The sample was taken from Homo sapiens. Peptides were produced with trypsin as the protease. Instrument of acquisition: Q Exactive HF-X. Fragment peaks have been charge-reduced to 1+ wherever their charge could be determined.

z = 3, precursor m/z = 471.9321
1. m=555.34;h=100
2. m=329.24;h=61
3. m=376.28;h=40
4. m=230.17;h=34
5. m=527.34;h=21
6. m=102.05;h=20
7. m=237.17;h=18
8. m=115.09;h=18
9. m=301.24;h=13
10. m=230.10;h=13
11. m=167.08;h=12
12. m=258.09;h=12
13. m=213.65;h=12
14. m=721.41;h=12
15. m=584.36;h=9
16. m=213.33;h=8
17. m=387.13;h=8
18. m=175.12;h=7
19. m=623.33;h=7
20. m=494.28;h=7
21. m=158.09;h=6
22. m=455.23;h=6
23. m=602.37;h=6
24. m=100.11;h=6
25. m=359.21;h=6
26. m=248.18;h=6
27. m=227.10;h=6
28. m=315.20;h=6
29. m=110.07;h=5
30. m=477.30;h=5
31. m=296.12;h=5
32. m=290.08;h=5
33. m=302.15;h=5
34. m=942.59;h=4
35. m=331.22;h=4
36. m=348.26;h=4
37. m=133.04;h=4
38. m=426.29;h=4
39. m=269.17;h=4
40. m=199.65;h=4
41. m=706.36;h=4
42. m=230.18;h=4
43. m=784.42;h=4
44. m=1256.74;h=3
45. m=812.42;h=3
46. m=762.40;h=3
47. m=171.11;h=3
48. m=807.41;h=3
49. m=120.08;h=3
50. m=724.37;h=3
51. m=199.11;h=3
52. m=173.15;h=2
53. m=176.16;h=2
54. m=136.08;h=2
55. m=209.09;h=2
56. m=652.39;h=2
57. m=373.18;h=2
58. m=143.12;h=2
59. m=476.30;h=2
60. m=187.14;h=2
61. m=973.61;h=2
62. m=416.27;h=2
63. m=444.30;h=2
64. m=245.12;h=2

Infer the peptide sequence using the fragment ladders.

The precursor sits at m/z 471.9321 with charge 3+, so the neutral mass is 1412.774 Da.

With water plus a proton (19.018) as the starting point, the y ladder from the C-terminus reads:
y1 376.28: +357.26 = K(+229.16)
y3 602.37: +226.09 = maybe E + P; order not shown
y4 762.40: +160.03 = C(+57.02)
Last y ion to MH+: 651.38 = a gap that this step does not resolve

From the N-terminus, the b series, with one proton (1.007) as its origin:
b1 329.24: +328.23 = V with the terminal +229.16
b2 426.29: +97.05 = P
b3 555.34: +129.05 = E
b4 652.39: +97.05 = P
b5 812.42: +160.03 = C(+57.02)
How far from the last b ion to MH+ minus water? 583.35 = a gap that this step does not resolve

What the steps support is [+229.1629]-VPEPC[+57.0215]{226.09}K[+229.1629]; they leave the rest open.

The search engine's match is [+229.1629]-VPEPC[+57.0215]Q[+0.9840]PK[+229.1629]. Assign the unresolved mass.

Gap 226.09 -> Q[+0.9840]P (226.095)
Its calculated mass is 1412.774 Da, and the precursor gives 1412.774.

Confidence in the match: 99%
Annotation: 102.05 = E immonium | 133.04 = C(cam) immonium | 199.11 = internal-PE-CO | 209.09 = internal-PE-H2O | 227.10 = internal-PE | 230.10 = internal-PC[+57.0215]-CO | 230.17 = tag ion | 237.17 = y2++ | 258.09 = internal-PC[+57.0215] | 290.08 = internal-C[+57.0215]Q[+0.9840] | 301.24 = a1 | 329.24 = b1 | 376.28 = y1 | 387.13 = internal-EPC[+57.0215] | 426.29 = b2 | 527.34 = a3 | 555.34 = b3 | 584.36 = y3-H2O | 602.37 = y3 | 652.39 = b4 | 762.40 = y4 | 784.42 = a5 | 812.42 = b5